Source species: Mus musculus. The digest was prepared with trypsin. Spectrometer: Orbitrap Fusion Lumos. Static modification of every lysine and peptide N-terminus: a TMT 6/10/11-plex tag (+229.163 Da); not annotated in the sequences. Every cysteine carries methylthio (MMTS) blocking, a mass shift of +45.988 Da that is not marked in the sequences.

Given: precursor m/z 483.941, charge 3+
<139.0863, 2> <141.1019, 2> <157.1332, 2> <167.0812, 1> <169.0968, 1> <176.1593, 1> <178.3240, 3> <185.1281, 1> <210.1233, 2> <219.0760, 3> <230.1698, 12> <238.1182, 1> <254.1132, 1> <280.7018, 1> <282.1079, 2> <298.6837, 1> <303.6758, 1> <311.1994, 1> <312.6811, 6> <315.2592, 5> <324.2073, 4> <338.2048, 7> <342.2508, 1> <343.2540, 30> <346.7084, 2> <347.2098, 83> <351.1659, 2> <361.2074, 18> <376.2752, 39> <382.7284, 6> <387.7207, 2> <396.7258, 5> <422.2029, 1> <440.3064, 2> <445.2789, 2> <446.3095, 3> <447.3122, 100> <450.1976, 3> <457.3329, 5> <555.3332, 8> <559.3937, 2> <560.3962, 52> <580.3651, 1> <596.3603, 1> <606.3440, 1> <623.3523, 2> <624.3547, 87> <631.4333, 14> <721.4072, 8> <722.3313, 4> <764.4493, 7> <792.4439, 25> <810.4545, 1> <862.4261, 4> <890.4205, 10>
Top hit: LPDS[+79.9663]PALAK [99%]
Share of listed intensity explained: 69%
Backbone bonds with an ion: 8 of 8
Protein's organism: Mus musculus
Matched peaks: y1 (376.2752) | y2 (447.3122) | y3 (560.3962) | y3++ (280.7018) | y4 (631.4333) | b1 (343.2540) | b2 (440.3064) | b3 (555.3332) | b4 (722.3313) | b6 (890.4205) | b4-H3PO4 (624.3547) | b5-H3PO4 (721.4072) | b6-H3PO4 (792.4439) | a1 (315.2592) | a6 (862.4261) | int(PA-CO) (141.1019) | int(AL-CO) (157.1332) | int(PA) (169.0968) | int(AL) (185.1281) | tag ion (230.1698)